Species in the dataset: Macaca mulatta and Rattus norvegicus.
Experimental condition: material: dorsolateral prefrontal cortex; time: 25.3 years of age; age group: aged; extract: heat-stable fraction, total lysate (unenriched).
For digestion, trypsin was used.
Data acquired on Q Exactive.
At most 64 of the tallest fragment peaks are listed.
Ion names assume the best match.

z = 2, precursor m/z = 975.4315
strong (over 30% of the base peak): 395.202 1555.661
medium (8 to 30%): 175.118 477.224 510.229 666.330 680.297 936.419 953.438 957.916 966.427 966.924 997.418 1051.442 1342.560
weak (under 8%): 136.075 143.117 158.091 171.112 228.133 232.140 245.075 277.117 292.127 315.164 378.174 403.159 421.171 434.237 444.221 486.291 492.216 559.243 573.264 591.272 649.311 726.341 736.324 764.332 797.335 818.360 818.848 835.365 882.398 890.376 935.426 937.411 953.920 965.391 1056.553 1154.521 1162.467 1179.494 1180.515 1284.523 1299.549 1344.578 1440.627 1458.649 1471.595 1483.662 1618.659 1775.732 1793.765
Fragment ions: 175.118 y1, 232.140 y2, 395.202 y3, 510.229 y4, 666.330 y5, 953.438 y8, 477.224 y8(2+), 680.297 y11(2+), 818.360 y13(2+), 890.376 y15(2+), 171.112 b2, 228.133 b3, 315.164 b4, 591.272 b6, 882.398 b8, 997.418 b9, 1284.523 b12, 1440.627 b13, 1555.661 b14, 1775.732 b16, 158.091 y1-17, 378.174 y3-17, 492.216 y4-18, 764.332 y6-17, 835.365 y7-17, 935.426 y8-18, 936.419 y8-17, 1051.442 y9-17, 1179.494 y10-17, 1342.560 y11-17, 1471.595 y12-17, 1618.659 y13-17, 444.221 b5-18, 573.264 b6-18, 736.324 b7-18, 143.117 a2, 966.427 precursor-18(2+), 966.924 precursor-17(2+), 277.117 int FE, 292.127 int YQ, 403.159 int EYQ-18, 421.171 int EYQ, 136.075 immonium Y
Putative IDs:
* GLGSFEYQDTADRDYGR - confident
Precursor mass error: -3.4 ppm | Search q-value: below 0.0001 | Measured neutral mass: 1948.848 Da | Order taken from the database: G1-L2, F5-E6, Y7-Q8, T10-D12